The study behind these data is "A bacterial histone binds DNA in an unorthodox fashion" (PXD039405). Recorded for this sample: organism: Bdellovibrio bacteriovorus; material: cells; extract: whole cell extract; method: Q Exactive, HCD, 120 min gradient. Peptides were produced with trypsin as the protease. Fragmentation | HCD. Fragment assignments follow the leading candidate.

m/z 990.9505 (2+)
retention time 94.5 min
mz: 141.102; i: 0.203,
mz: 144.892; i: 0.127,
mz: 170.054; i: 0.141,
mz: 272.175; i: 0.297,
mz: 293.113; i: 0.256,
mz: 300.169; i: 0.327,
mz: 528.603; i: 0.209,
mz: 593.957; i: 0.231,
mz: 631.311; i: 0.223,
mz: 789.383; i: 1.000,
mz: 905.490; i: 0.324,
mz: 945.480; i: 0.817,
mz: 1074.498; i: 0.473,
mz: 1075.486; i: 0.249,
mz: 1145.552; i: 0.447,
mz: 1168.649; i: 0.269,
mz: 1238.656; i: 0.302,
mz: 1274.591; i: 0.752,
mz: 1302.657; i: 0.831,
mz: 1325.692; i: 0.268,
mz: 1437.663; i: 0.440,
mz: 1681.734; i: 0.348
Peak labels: 631.311 (y5), 789.383 (y7), 945.480 (y9), 1074.498 (y10), 1145.552 (y11), 1274.591 (y12), 1437.663 (y13), 1681.734 (y15), 300.169 (b2), 272.175 (a2), 293.113 (YE internal)
Ranking:
  IWEDYEAEGVSAQEQAR - 99%
Modifications: none | Formula: C85H125N23O32 | Share of listed intensity explained: 63% | Organism: Bdellovibrio bacteriovorus